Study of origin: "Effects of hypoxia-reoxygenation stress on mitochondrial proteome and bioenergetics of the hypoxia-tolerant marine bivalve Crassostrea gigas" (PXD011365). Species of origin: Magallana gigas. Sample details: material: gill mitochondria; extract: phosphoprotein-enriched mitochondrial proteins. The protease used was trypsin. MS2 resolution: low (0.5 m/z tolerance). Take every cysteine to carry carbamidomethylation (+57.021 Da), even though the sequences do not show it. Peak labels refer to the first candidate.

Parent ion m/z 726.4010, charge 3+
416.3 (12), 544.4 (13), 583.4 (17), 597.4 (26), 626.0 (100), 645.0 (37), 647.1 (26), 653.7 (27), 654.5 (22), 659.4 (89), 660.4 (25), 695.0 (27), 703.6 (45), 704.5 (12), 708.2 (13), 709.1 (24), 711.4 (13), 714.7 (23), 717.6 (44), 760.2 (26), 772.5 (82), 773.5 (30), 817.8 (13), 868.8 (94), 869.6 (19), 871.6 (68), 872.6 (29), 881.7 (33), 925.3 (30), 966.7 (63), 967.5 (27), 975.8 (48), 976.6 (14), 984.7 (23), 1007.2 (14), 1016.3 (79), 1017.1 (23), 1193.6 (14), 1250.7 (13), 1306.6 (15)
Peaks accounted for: 416.3 (y4), 544.4 (y5 +Q), 659.4 (y6 +D), 772.5 (y7 +L), 871.6 (y8 +V), 984.7 (y9 +L), 868.8 (y15²⁺), 925.3 (y16²⁺ +I), 975.8 (y17²⁺ +T), 1193.6 (b10), 1306.6 (b11 +L), 653.7 (b11²⁺), 703.6 (b12²⁺ +V), 760.2 (b13²⁺ +L), 817.8 (b14²⁺ +D), 881.7 (b15²⁺ +Q), 966.7 (b17²⁺ +GL), 1016.3 (b18²⁺ +V), 1007.2 (b18-H2O²⁺), 597.4 (b10²⁺ or y11-H2O²⁺), 773.5 (y7 iso1), 872.6 (y8 iso1)
Top hit: LNTIMDYDKVLVLDQGLVK
Estimated confidence: confident, 99%
Theoretical neutral mass: 2176.1813 Da
Mass error: -0.1 ppm
Bond coverage: 11 of 18
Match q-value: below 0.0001
Order taken from the database: L1-N2, M5-V10, G16-L17